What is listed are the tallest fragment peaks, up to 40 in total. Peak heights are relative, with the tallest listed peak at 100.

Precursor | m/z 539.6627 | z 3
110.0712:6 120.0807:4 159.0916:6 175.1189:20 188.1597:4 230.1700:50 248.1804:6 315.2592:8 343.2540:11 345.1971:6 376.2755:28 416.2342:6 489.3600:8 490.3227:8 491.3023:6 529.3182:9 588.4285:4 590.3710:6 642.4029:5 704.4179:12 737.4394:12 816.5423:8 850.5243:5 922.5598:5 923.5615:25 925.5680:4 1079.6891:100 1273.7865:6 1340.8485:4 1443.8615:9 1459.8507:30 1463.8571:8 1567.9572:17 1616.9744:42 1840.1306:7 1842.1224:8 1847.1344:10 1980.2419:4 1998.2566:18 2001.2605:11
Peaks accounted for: 175.1189: y1; 230.1700: cleaved tag; 345.1971: b1; 416.2342: b2; 529.3182: b3; 642.4029: b4; 1616.9744: p
Top candidate: [TMT6plex]-N[Deamidated]ALLSLAK[TMT6plex]GDR
Conf.: 85%
Formula: C65[13C]8H127N17[15N]2O21
Monoisotopic mass: 1615.9663 Da
Intensity explained: 25%
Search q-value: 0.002
Species: Homo sapiens
Stretches of unproven order: S5-D10

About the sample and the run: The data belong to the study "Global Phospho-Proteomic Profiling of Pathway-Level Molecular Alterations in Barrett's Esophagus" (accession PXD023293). Organism: Homo sapiens. Recorded for this sample: material: esophageal biopsy; multiplexed: Barrett's esophagus, paired adjacent normal and non-Barrett's control biopsies. Cleaved with trypsin. Acquisition instrument: Q Exactive HF-X. Peaks come from MaxQuant's processed lists, in which most multiply charged fragments are given as 1+.